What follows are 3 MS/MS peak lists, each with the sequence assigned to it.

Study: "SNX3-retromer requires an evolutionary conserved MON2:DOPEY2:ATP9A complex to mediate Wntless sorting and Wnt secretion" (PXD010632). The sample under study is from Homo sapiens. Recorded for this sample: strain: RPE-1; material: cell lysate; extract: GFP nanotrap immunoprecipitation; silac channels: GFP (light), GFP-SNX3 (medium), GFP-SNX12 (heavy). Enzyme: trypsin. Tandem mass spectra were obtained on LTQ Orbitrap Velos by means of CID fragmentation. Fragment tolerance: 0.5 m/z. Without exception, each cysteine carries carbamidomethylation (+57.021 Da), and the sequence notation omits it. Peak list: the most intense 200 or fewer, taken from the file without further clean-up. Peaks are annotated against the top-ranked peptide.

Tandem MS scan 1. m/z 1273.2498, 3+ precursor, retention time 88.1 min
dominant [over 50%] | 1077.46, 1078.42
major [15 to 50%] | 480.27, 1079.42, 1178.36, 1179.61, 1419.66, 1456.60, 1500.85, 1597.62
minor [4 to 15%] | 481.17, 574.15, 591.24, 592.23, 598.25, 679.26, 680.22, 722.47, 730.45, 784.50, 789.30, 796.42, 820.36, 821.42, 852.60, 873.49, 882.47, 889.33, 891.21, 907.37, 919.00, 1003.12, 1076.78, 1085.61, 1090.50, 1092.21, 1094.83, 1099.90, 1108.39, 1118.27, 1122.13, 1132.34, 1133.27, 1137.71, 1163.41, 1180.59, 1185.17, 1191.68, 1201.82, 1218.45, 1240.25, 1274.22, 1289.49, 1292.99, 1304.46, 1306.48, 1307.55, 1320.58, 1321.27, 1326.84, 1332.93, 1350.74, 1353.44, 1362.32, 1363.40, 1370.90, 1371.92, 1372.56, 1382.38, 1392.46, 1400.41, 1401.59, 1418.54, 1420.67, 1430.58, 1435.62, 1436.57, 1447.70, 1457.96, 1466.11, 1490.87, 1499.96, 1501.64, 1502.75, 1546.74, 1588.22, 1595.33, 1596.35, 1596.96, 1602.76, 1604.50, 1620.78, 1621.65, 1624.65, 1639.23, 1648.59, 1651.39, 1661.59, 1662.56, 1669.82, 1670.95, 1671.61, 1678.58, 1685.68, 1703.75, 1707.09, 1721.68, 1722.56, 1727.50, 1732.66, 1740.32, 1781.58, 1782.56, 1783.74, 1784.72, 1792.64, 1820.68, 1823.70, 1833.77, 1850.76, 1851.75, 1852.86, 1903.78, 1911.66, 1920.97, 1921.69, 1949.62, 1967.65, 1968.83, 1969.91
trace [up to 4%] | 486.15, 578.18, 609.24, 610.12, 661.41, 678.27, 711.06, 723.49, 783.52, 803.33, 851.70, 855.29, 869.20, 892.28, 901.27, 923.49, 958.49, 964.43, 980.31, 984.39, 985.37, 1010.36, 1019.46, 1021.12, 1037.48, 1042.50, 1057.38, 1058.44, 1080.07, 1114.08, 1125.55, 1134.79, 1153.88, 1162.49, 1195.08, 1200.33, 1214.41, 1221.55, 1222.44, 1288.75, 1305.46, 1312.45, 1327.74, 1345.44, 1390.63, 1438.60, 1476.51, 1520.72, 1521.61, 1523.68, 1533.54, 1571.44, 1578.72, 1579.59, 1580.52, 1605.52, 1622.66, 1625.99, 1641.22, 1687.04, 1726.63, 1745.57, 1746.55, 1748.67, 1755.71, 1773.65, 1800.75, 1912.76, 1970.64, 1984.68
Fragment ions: y4 480.27 | y5 609.24 | y8 980.31 | y9 1077.46 | y10 1178.36 | y11 1306.48 | y12 1435.62 | y15 1781.58 | y17 1967.65 | y19 2+ 1099.90 | y26 2+ 1456.60 | y27 2+ 1499.96 | b8 820.36 | b9 907.37 | b14 1418.54 | b16 1620.78 | b17 1721.68 | b18 1850.76 | b27 2+ 1419.66 | b31 2+ 1669.82 | y5-H2O 591.24 | y11-NH3 1289.49 | b14-NH3 1401.59 | b26-H2O 2+ or b26-NH3 2+ 1362.32 | y4 M+1 481.17 | y9 M+1 1078.42 | b16 M+1 1621.65 | b17 M+1 1722.56 | y15 M+1 1782.56 | b18 M+1 1851.75 | y17 M+1 1968.83
Interpretation: EVTK(+8)GPAESPDEGITTTEGEGECEQTPEELEPVEK(+8) [90%]
Mods: a heavy SILAC label on K4 and a heavy SILAC label on K35; Protein match: Microtubule-associated protein 1B (MAP1B, P46821); Protein positions: 883-917; Species: Homo sapiens; Observed mass: 3816.728 Da; Residues whose order the peaks leave open: E1-E8, P10-I14, G19-E20, G21-C23, E28-L30, P32-K35

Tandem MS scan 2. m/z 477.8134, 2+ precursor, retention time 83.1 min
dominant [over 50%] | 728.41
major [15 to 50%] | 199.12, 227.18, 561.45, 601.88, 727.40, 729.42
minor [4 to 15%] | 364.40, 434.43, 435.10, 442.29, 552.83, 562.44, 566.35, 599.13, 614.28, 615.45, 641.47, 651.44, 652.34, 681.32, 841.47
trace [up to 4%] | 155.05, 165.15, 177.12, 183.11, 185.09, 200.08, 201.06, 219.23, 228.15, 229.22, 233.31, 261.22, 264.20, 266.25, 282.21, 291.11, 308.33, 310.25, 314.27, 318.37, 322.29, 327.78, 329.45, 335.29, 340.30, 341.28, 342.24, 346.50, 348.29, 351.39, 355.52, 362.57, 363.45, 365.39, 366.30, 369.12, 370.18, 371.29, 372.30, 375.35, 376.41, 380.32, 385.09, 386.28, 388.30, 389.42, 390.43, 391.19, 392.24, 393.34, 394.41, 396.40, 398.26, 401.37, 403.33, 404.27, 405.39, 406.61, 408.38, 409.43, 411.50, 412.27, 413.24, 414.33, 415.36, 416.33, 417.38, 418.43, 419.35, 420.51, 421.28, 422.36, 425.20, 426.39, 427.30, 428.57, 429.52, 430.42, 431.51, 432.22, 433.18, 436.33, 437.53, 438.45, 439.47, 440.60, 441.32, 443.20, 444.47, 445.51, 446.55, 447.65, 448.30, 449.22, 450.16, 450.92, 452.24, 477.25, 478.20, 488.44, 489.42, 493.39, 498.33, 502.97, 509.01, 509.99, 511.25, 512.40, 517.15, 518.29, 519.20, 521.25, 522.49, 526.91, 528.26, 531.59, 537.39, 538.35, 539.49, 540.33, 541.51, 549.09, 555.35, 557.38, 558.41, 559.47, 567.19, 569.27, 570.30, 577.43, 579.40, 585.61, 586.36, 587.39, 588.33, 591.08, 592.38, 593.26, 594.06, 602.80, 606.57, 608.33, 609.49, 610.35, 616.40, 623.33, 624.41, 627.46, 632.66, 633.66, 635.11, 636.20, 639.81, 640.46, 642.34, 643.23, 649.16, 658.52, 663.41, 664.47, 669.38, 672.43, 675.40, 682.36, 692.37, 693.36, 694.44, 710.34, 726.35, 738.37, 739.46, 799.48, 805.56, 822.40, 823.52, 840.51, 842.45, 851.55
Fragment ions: y3 427.30 | y6 728.41 | y7 841.47 | b2 227.18 | b5 528.26 | y7-H2O 823.52 | a2 199.12 | y6 M+1 729.42 | y7 M+1 842.45
Interpretation: LISTLIYK(+4) [98%]
Mods: a SILAC label on K8; Protein match: Exportin-1 (XPO1, O14980); Protein positions: 246-253; Species: Homo sapiens; Observed mass: 953.612 Da; Residues whose order the peaks leave open: S3-L5, I6-K8

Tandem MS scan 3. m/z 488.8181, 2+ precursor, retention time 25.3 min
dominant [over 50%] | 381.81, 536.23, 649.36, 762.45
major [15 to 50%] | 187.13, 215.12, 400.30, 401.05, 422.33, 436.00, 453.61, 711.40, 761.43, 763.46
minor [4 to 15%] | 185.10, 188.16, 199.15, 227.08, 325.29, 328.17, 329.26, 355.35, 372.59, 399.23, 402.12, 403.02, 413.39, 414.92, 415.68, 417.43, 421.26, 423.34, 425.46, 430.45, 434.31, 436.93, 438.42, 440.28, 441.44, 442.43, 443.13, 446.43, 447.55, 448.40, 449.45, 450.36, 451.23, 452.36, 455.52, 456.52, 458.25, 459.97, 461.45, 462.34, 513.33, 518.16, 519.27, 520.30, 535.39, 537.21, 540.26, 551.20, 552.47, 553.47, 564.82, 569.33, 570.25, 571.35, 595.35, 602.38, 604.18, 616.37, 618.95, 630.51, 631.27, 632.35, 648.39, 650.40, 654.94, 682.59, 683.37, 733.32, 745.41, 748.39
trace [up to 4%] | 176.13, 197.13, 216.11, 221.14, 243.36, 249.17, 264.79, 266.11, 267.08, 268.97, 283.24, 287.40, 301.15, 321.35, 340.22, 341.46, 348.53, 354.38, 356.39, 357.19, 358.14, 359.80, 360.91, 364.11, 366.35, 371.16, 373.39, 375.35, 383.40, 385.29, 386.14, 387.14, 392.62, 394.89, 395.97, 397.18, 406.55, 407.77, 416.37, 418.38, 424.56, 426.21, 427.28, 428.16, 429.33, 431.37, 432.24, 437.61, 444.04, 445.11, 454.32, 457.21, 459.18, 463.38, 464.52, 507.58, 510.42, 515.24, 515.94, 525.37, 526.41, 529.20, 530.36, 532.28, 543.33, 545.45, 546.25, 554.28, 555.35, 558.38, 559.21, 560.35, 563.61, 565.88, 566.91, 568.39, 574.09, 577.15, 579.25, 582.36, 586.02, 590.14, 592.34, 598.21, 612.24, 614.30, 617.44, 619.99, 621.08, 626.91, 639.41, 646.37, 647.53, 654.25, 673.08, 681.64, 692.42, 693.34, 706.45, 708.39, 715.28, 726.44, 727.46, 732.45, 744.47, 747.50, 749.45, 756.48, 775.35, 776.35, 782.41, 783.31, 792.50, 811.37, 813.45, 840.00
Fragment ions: y1 185.10 | y3 422.33 | y4 536.23 | y5 649.36 | y6 762.45 | y6 2+ 381.81 | y7 2+ 438.42 | b2 215.12 | b3 328.17 | b7 792.50 | b2-H2O 197.13 | a2 187.13 | y5 M+1 650.40 | y6 M+1 763.46
Interpretation: TILLNTK(+8)R(+10) [99%]
Mods: a heavy SILAC label on K7 and a heavy SILAC label on R8; Protein match: Ras GTPase-activating-like protein IQGAP1 (IQGAP1, P46940); Protein positions: 1383-1390; Species: Homo sapiens; Observed mass: 975.622 Da; Residues whose order the peaks leave open: T6-K7